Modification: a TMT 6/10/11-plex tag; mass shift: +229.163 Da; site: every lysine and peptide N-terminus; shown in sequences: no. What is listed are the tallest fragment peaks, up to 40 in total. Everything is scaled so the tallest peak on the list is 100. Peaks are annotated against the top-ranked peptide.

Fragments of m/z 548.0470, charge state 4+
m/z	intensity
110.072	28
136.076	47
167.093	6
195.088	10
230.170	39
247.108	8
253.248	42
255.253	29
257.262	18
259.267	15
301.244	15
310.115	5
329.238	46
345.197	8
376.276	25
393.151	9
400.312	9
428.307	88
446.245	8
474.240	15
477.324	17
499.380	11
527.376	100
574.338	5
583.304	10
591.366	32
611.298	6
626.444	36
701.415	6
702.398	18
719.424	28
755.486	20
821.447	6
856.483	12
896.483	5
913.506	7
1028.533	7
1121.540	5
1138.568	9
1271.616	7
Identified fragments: 110.072 [Imm-H], 136.076 [Imm-Y], 167.093 [internal-GH-CO], 195.088 [internal-GH], 230.170 [cleaved tag], 301.244 [a1+], 310.115 [internal-DGH], 329.238 [b1+], 376.276 [y1+], 400.312 [a2+], 428.307 [b2+], 477.324 [y2+], 499.380 [a3+], 527.376 [b3+], 574.338 [y3-NH3+], 591.366 [y3+], 626.444 [b4+], 701.415 [y4-H2O+], 702.398 [y4-NH3+], 719.424 [y4+], 755.486 [b5+], 856.483 [y5+], 896.483 [y6-NH3+], 913.506 [y6+], 1028.533 [y7+], 1271.616 [y9+]
Shortlist:
  VVVVEYDQDGHQNTK (near certain, 99%)
PTMs: only the fixed ones; Molecular formula: C90[13C]8H155N23[15N]2O31; Calculated monoisotopic mass: 2188.1530 Da; Mass error: +2.7 ppm; Bonds covered: 13 of 14; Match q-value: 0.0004; Protein: TMEM205-like domain-containing protein (KIW84_074683, A0A9D4ZYX6); Organism: Pisum sativum

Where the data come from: The sample comes from Lathyrus oleraceus subsp. oleraceus. Experimental condition: material: seed protein isolate. Digested with trypsin. The experiment used Q Exactive as its mass spectrometer.